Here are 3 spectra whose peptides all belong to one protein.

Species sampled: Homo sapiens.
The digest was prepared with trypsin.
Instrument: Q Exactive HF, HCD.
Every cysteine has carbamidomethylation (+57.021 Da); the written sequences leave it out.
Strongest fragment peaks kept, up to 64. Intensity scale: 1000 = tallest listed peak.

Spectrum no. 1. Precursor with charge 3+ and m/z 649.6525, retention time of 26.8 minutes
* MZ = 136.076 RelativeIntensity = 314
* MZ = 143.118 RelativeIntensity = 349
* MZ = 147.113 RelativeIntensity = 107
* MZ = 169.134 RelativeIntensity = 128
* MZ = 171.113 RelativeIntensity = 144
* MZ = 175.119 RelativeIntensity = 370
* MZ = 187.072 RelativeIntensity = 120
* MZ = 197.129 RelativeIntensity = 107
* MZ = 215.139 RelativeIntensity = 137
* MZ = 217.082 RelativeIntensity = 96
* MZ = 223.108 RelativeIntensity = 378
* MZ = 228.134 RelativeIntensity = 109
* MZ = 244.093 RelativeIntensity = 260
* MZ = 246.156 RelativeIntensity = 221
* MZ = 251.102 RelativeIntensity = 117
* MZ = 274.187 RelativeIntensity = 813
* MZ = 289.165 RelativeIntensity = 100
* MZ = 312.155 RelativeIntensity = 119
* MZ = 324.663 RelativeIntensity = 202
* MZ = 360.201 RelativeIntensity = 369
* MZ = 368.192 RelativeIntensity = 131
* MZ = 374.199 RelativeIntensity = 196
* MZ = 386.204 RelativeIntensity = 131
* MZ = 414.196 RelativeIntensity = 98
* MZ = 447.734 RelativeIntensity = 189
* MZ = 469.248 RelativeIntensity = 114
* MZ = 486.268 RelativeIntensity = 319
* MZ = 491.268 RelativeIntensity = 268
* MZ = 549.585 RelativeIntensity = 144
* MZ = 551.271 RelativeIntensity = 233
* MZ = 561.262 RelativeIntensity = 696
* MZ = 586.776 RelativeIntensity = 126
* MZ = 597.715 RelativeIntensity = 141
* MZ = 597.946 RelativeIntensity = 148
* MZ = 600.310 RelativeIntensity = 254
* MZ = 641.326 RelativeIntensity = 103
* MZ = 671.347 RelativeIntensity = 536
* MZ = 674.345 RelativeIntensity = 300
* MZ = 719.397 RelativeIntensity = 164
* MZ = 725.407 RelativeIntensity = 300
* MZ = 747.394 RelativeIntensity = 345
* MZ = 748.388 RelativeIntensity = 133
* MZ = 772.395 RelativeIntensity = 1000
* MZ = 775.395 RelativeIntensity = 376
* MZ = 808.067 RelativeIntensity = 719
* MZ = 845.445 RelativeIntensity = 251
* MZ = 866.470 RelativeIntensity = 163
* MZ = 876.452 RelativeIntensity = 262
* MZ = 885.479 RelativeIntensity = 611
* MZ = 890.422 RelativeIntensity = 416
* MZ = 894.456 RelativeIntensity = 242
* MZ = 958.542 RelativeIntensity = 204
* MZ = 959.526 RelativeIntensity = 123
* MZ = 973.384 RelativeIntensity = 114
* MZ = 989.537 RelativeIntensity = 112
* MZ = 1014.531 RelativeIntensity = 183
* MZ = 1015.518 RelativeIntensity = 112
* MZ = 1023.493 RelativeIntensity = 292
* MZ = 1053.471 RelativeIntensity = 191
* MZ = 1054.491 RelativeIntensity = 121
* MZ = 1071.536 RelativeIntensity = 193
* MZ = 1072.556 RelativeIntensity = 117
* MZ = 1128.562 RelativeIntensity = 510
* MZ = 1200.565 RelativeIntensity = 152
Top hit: AAHRDPVFYDTLGEEAR
Probability: 0.99
Runners-up: none found
Peak assignments: 561.262 y5 | 890.422 y8 | 775.395 y7 | 175.119 y1 | 747.394 b7 | 136.076 imm(Y) | 674.345 y6 | 876.452 b8-H2O | 894.456 b8 | 551.271 b5 | 246.156 y2 | 324.663 b6^2 | 374.199 b7^2 | 1053.471 y9 | 447.734 b8^2 | 719.397 a7 | 1200.565 y10 | 586.776 b10^2 | 312.155 DPV internal

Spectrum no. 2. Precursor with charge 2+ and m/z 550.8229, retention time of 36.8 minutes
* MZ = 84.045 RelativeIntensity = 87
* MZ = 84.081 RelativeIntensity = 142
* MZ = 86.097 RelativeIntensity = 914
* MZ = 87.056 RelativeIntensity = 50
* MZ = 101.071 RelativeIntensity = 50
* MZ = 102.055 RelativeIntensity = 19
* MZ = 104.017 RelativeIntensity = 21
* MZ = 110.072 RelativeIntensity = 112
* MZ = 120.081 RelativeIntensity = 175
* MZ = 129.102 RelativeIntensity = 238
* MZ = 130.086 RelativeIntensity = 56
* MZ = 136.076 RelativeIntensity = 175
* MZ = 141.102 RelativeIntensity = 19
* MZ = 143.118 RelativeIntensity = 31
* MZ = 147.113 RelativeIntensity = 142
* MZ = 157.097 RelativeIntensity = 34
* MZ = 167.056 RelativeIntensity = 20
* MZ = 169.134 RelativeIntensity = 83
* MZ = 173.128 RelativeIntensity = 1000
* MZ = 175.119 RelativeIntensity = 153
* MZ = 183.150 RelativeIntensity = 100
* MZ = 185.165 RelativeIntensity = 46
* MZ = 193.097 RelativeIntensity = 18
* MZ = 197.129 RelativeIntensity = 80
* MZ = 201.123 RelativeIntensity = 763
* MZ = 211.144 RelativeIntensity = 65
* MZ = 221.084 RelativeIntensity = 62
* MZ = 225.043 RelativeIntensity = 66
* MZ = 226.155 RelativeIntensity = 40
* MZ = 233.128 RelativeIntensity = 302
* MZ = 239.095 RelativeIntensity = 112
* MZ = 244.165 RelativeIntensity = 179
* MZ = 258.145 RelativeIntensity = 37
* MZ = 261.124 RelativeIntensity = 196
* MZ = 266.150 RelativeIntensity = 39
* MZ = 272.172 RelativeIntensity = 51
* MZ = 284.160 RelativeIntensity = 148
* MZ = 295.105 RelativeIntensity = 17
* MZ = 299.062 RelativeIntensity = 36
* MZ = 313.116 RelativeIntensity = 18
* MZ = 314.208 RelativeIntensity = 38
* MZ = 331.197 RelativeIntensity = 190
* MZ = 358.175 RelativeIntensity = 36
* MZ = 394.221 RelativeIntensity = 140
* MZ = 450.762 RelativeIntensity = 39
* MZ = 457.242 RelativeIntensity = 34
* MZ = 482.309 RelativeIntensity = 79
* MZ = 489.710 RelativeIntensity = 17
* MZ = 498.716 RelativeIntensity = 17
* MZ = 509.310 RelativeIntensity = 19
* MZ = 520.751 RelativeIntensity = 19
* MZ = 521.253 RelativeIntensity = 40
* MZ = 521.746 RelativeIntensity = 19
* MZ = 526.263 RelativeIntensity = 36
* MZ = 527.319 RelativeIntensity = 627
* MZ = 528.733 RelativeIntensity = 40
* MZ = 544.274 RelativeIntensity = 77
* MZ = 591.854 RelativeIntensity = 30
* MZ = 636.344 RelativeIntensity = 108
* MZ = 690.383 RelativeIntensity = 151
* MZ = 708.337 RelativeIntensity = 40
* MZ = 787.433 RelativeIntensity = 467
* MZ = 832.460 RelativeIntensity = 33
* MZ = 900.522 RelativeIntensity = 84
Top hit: SILPYPVSPK
Probability: 0.99
Runners-up: none found
Peak assignments: 173.128 a2 | 86.097 imm(L/I) | 201.123 b2 | 527.319 y5 | 787.433 y7 | 233.128 PY-CO internal | 129.102 y1-H2O | 261.124 PY internal | 331.197 y3 | 244.165 y2 | 136.076 imm(Y) | 690.383 y6 | 284.160 PVS internal | 84.081 imm(K-NH3) | 147.113 y1 | 394.221 y7^2 | 183.150 LP-CO internal | 900.522 y8 | 169.134 PV-CO internal | 197.129 PV internal | 544.274 PYPVS internal | 211.144 LP internal | 130.086 y1-NH3 | 226.155 y2-H2O | 450.762 y8^2 | 266.150 PVS-H2O internal | 314.208 b3 | 358.175 PYP internal | 457.242 PYPV internal | 509.310 y5-H2O

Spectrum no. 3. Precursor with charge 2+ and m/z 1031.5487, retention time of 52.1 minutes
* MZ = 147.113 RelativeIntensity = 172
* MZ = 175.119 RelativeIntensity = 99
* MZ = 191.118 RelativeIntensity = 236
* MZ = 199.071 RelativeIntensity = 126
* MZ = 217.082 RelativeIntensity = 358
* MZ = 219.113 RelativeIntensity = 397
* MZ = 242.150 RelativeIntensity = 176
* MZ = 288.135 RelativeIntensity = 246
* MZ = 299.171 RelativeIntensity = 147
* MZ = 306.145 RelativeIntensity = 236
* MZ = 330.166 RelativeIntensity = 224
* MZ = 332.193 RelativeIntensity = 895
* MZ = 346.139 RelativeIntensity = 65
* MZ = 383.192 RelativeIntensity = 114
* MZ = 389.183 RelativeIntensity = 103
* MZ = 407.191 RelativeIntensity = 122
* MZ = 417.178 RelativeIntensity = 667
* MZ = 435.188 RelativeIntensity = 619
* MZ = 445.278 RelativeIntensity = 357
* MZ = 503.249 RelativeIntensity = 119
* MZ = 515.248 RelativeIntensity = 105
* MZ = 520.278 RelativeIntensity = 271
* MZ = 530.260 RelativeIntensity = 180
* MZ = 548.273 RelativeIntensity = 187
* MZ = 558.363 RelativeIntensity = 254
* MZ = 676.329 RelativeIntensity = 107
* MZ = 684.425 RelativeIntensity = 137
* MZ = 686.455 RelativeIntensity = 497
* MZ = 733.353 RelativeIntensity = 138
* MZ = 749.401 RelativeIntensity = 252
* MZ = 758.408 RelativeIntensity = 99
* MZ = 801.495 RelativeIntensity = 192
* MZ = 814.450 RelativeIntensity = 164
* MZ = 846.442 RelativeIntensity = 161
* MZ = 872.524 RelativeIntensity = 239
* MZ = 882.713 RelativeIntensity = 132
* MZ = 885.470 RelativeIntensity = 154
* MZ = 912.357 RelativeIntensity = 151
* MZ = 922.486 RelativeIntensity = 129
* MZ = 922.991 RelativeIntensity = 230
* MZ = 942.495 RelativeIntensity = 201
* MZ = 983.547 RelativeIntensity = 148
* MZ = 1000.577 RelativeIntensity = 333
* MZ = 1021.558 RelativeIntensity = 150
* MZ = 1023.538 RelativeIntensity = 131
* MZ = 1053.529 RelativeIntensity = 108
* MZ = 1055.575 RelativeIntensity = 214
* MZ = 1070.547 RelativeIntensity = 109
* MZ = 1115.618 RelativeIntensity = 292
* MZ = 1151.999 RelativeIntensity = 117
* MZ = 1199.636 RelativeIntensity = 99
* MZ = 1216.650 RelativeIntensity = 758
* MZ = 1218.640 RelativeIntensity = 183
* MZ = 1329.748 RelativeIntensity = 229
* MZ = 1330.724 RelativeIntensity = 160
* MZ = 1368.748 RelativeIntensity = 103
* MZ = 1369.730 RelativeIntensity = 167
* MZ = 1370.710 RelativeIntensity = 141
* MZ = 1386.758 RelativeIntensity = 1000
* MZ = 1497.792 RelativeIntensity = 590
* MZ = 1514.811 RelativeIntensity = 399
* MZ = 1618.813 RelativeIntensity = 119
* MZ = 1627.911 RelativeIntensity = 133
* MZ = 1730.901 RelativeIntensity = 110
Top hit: AFSEIQGLTDQADKLIGQK
Probability: 0.99
Runners-up: none found
Peak assignments: 1386.758 y13 | 332.193 y3 | 1216.650 y11 | 417.178 b4-H2O | 435.188 b4 | 1497.792 y14-NH3 | 686.455 y6 | 1514.811 y14 | 219.113 b2 | 217.082 SE internal | 445.278 y4 | 1000.577 y9 | 1115.618 y10 | 520.278 a5 | 558.363 y5 | 749.401 y14-NH3^2 | 288.135 b3-H2O | 872.524 y8 | 306.145 b3 | 191.118 a2 | 922.991 y17^2 iso1 | 1329.748 y12 | 330.166 SEI internal | 801.495 y7 | 548.273 b5 | 530.260 b5-H2O | 242.150 IQ internal | 147.113 y1 | 1369.730 y13-NH3 | 814.450 y15^2 | 846.442 b8 | 885.470 b17-H2O^2 | 983.547 y9-NH3 | 299.171 IQG internal | 733.353 b7 | 1627.911 y15 | 922.486 y17^2 | 199.071 SE-H2O internal | 407.191 a4 | 1730.901 b16 | 676.329 b6 | 1368.748 y13-H2O | 1199.636 y11-NH3

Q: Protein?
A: MAX gene-associated protein (MGA, Q8IWI9).